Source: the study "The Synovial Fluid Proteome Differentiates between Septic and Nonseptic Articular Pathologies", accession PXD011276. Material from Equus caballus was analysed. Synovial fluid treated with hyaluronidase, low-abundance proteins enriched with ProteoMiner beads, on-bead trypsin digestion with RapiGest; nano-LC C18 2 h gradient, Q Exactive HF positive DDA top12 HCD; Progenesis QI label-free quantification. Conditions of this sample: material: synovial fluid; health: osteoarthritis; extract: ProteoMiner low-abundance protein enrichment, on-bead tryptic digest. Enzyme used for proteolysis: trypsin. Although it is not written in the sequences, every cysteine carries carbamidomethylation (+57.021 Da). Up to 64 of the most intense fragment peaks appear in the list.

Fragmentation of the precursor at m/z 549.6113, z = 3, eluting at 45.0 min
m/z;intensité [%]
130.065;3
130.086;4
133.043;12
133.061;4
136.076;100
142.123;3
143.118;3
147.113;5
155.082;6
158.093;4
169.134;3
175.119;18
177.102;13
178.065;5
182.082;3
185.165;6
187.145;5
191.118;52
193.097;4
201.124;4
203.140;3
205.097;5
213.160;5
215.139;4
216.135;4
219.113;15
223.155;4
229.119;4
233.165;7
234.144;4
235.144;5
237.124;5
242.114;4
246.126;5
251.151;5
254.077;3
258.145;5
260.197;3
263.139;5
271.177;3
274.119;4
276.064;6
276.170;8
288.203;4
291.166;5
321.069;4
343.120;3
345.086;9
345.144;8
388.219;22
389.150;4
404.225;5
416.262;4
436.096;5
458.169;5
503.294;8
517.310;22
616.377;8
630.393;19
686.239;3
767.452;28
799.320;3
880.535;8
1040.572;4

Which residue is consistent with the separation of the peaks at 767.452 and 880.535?
Peak-to-peak difference 113.083; matches leucine or isoleucine (L/I), residue mass 113.084.

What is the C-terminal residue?
Residue: arginine (R).

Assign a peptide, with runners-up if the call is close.
#1 AFLDCCIHITQLR | almost certain, 99%

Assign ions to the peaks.
mz,ion
191.118,a(2)
767.452,y(6)
517.310,y(4)
630.393,y(5)
175.119,y(1)
219.113,b(2)
133.043,imm. C(cam)
880.535,y(7)
436.096,int DCC
1040.572,y(8)
158.093,y(1)-NH3
416.262,y(3)
389.150,int LDC
288.203,y(2)
271.177,y(2)-NH3

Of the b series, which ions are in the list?
b2.

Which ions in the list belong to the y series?
y1, y2, y3, y4, y5, y6, y7 and y8.